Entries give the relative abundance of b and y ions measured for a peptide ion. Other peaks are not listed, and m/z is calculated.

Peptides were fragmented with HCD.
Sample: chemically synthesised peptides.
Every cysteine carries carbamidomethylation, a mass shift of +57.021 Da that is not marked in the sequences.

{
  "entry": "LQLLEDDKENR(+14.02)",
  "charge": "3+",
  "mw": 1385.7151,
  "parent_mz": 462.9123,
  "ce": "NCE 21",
  "mz": [919.412,712.388,637.323,573.293,516.751,460.209,395.688,355.234,338.175,303.178,242.150],
  "intensity": [10,10,170,999,170,50,20,30,80,10,180],
  "annotation": ["y7","b6","y10^2","y9^2","y8^2","y7^2","y6^2","b3","y5^2","y2","b2"]
}

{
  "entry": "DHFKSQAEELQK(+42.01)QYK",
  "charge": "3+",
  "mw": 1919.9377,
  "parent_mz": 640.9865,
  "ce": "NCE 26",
  "mz": [1393.696,1313.612,1185.553,1178.605,1107.568,1072.469,978.525,943.427,887.923,849.483,834.933,814.384,806.392,761.399,743.347,742.362,736.399,657.310,615.289,608.340,593.280,589.806,554.288,536.738,489.766,472.217,438.235,425.245,407.696,400.162,372.177,368.703,310.176,253.093,147.113],
  "intensity": [50,40,100,130,270,160,549,160,150,709,999,120,210,220,80,200,879,170,20,679,450,20,20,759,60,410,190,200,150,170,50,80,300,799,200],
  "annotation": ["y11","b11","b10","y9","y8","b9","y7","b8","b14^2","y6","y13^2","b7","b13^2","y12^2","b6","b12^2","y5","b11^2","b5","y4","b10^2","y9^2","y8^2","b9^2","y7^2","b8^2","y3","y6^2","b7^2","b3","b6^2","y5^2","y2","b2","y1"]
}

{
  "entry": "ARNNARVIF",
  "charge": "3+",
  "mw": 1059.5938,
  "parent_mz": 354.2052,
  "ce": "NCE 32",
  "mz": [534.340,527.268,456.231,448.265,391.723,342.188,228.146,166.086],
  "intensity": [20,80,90,40,140,999,40,310],
  "annotation": ["y4","b5","b4","b8^2","b7^2","b3","b2","y1"]
}

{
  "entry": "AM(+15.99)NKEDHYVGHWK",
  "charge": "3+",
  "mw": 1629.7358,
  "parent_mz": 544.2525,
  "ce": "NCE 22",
  "mz": [842.346,789.404,742.822,706.839,705.287,649.783,626.341,590.260,585.770,581.253,552.743,527.273,521.249,503.208,463.735,421.677,395.206,333.192,219.080,147.113],
  "intensity": [180,589,460,779,310,819,749,240,120,100,400,460,689,999,609,999,160,440,180,240],
  "annotation": ["b7","y6","b12^2","y11^2","b6","b11^2","y5","b5","y9^2","b10^2","b9^2","y4","y8^2","b8^2","y7^2","b7^2","y6^2","y2","b2","y1"]
}